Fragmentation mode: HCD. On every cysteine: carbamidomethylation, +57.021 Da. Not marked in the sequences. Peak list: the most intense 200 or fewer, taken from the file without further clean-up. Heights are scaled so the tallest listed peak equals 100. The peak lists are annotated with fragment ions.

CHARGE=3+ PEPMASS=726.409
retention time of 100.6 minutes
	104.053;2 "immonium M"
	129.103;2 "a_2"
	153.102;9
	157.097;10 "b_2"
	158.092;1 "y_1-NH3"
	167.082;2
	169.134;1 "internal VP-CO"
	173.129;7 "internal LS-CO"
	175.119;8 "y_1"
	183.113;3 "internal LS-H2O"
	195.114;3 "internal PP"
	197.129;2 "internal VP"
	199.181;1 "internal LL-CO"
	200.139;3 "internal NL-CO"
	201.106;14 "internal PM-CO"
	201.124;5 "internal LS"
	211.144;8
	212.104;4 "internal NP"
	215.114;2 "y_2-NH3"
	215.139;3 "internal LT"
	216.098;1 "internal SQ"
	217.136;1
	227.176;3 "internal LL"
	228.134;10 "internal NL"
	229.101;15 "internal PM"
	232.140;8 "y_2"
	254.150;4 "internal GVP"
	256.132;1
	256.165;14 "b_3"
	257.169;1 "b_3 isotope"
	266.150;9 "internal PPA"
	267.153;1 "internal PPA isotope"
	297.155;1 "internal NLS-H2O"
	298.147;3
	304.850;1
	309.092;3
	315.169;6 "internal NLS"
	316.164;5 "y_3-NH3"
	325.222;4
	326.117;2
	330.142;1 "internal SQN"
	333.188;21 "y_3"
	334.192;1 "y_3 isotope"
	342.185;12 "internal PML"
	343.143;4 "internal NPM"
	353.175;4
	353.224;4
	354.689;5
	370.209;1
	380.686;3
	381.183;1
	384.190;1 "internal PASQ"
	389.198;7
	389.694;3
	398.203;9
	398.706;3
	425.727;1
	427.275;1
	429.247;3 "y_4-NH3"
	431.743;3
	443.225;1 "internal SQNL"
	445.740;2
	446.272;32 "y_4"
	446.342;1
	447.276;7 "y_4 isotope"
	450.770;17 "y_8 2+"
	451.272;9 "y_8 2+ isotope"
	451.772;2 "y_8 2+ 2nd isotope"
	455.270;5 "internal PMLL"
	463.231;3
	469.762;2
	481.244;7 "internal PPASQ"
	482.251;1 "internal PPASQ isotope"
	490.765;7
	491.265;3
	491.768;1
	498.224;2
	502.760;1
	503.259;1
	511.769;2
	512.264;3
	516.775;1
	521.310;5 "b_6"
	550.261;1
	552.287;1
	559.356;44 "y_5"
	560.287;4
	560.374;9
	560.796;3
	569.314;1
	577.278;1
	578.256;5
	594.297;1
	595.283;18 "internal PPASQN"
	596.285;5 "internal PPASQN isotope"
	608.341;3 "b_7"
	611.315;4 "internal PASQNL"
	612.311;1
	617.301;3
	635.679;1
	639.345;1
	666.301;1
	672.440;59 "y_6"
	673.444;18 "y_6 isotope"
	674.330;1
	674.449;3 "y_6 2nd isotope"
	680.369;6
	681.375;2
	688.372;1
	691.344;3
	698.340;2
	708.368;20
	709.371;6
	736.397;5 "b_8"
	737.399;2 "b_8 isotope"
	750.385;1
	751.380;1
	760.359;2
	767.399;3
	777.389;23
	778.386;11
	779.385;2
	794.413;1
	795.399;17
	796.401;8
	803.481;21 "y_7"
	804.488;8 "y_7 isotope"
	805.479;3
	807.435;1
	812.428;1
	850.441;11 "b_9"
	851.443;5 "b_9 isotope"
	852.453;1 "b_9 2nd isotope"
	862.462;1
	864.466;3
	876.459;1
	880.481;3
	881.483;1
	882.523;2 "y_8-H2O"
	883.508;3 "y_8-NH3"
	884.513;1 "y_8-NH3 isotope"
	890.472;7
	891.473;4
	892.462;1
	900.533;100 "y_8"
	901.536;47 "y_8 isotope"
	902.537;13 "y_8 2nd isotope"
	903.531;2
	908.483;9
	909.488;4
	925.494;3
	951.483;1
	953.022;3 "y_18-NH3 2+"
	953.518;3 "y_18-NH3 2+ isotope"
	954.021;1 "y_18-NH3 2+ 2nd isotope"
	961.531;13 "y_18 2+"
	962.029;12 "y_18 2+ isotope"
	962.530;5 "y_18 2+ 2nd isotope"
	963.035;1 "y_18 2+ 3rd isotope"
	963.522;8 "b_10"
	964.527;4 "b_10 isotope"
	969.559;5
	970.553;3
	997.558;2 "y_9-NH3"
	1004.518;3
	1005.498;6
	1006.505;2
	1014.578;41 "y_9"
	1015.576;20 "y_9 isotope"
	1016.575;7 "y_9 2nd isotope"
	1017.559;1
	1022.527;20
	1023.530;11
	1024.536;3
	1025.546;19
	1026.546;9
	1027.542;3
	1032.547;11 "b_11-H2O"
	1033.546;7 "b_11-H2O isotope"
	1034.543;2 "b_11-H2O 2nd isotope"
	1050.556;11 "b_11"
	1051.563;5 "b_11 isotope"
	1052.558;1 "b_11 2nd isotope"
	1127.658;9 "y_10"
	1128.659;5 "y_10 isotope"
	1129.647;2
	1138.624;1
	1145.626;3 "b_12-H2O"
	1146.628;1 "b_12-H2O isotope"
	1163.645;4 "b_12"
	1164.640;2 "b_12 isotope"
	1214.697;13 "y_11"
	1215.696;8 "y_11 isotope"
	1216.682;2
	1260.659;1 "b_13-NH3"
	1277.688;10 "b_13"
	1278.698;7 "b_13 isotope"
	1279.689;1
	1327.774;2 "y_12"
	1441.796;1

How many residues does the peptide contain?
A total of 21 residues.

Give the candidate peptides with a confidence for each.
* VGVPPASQNLSINPMLLLTGR - 0.99

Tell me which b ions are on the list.
b2, b3, b6, b7, b8, b9, b10, b11, b12 and b13.

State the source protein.
All-trans-retinol dehydrogenase [NAD(+)] ADH1B (ADH1B, P00325), residues 293 to 313.

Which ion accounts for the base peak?
The peak at m/z 900.533 comes from y_8, that is, the last 8 residues (PMLLLTGR), charge 1+.

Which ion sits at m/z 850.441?
m/z 850.441 represents b_9, namely the first 9 residues (VGVPPASQN), charge 1+.